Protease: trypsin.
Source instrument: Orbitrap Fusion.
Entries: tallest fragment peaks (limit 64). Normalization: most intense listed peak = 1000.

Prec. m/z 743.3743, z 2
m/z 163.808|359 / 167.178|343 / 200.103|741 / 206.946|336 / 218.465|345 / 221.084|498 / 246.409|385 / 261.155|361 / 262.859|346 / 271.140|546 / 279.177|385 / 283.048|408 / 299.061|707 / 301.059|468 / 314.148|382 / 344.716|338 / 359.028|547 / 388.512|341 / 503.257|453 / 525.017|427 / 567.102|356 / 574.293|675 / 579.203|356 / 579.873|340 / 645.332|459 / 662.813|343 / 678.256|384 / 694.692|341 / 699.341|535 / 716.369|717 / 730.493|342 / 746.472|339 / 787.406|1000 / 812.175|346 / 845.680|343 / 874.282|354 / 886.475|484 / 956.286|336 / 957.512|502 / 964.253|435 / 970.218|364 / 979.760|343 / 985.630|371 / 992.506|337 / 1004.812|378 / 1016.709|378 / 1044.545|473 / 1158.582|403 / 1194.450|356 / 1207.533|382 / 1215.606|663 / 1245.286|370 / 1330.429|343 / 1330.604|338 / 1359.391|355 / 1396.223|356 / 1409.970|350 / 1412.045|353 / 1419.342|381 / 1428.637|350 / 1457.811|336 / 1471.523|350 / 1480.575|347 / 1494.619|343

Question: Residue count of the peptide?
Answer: Residue count: 18.

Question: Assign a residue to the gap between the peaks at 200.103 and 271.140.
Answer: Delta = 71.037; match: alanine (A) (residue mass 71.037).

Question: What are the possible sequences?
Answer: {"AAGAGGGSAVAAAAQNNK": "99%"}

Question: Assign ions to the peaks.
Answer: {"200.103": "b3", "261.155": "y2", "271.140": "b4", "314.148": "int AQN", "503.257": "y4", "574.293": "y5", "645.332": "y6", "699.341": "b10", "716.369": "y7", "787.406": "y8", "886.475": "y9", "957.512": "y10", "1044.545": "y11", "1158.582": "y13", "1215.606": "y14"}

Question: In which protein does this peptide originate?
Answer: PB1 domain-containing protein (CHLRE_10g430501v5, A0A2K3D9U2), residues 170 to 187.

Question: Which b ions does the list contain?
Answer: b3, b4 and b10.

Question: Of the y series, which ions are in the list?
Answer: y2, y4, y5, y6, y7, y8, y9, y10, y11, y13 and y14.